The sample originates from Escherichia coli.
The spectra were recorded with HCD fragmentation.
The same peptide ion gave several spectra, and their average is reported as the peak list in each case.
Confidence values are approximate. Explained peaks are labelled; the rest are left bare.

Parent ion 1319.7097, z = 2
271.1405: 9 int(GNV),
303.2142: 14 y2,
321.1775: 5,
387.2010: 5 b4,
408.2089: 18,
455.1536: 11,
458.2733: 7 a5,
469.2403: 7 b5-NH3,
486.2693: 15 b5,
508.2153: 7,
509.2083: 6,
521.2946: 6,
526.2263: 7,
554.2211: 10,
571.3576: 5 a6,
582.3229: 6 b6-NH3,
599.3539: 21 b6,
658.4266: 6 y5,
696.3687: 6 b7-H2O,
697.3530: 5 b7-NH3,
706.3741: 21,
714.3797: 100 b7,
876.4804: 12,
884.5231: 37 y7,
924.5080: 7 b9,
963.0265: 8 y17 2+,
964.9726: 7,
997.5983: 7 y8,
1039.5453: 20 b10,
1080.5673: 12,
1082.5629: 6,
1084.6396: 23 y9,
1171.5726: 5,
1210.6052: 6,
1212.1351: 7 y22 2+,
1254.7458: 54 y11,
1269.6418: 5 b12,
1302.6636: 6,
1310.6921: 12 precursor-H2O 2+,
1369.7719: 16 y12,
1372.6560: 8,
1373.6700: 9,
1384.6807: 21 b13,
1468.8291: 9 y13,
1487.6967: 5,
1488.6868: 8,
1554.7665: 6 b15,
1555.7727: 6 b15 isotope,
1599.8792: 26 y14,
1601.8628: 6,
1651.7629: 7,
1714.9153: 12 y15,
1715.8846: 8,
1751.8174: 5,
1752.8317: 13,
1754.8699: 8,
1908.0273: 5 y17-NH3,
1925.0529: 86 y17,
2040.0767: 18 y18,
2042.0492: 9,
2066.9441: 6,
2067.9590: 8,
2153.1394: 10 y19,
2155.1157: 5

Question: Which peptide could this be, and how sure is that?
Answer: SKGNVIDPLDMVDGISLPELLEKR
Reliability: very strong, 99%

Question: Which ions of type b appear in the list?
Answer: b4, b5, b6, b7, b9, b10, b12, b13 and b15.